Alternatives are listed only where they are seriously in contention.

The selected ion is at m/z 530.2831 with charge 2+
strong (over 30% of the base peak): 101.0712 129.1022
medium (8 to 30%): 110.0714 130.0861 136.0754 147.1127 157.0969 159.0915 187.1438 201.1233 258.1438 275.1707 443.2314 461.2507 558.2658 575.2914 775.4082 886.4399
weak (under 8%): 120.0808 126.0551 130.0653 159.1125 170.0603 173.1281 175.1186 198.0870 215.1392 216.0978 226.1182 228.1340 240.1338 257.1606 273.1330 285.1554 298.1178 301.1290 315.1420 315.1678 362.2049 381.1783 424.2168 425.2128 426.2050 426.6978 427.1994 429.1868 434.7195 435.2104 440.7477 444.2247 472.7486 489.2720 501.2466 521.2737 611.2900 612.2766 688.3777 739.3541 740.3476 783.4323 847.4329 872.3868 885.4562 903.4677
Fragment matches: y1 (147.11), y2 (275.17), y3 (461.25), y4 (575.29), y5 (688.38), y6 (775.41), y7 (903.47), b2 (157.10), b3 (285.16), y1-17 (130.09), y2-17 (258.14), y3-17 (444.22), y4-17 (558.27), y7-18 (885.46), y7-17 (886.44), y7-18(2+) (443.23), a2 (129.10), a3 (257.16), precursor-18(2+) (521.27), int(SL-28) (173.13), int(QS-18) (198.09), int(SL) (201.12), int(QS) (216.10), int(VQ) (228.13), int(NW-28) (273.13), int(NW) (301.13), int(WQ) (315.14), int(VQS) (315.17), int(NWQ) (429.19), int(SLNW) (501.25), immonium Q (101.07), immonium W (159.09)
Leading candidate: GVQSLNWQK
Confidence in the match: 99%
Modified residues: none | Elemental formula: C47H74N14O14 | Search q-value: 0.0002 | Organism: Drosophila melanogaster | Specificity: one end was not made by the enzyme

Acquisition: Organism of origin: Drosophila melanogaster. Protease for the digest: trypsin. Instrument: Q Exactive; fragmentation: HCD.